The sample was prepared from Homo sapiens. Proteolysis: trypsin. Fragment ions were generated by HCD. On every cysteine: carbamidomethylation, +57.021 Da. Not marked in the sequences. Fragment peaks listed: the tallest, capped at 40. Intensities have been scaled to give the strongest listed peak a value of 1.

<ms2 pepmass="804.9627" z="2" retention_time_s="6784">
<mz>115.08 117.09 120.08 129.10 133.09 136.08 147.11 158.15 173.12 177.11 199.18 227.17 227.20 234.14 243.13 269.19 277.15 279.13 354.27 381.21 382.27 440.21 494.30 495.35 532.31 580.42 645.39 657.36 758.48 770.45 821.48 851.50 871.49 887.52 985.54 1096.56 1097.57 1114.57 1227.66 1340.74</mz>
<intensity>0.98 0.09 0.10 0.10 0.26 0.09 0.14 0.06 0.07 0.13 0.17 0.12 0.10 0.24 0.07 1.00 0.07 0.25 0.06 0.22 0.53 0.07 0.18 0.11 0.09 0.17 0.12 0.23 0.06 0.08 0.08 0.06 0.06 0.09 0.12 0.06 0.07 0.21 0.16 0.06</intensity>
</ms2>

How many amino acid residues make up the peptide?
Peptide length = 13 residues.

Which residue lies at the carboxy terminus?
Residue: lysine (K).

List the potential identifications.
[Acetyl]-LIILENTIYLFSK (confidence 0.99)

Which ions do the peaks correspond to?
Imm-F: 120.08
y1-H2O: 129.10
Imm-Y: 136.08
y1: 147.11
II-CO internal: 199.18
II internal: 227.17
y2: 234.14
LE internal: 243.13
b2: 269.19
IY internal: 277.15
a3: 354.27
y3: 381.21
b3: 382.27
y4: 494.30
b4: 495.35
y5: 657.36
y6: 770.45
b7-H2O: 821.48
y7: 871.49
y8: 985.54
y9-H2O: 1096.56
y9-H2O iso1: 1097.57
y9: 1114.57
y10: 1227.66
y11: 1340.74

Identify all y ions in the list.
y1, y2, y3, y4, y5, y6, y7, y8, y9, y10 and y11.

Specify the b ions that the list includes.
b2, b3 and b4.

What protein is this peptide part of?
Methylcrotonoyl-CoA carboxylase subunit alpha, mitochondrial (MCCC1, Q96RQ3), residues 611 to 623.

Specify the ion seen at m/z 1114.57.
You are looking at y9 at m/z 1114.57, which corresponds to the last 9 residues (ENTIYLFSK), charge 1+.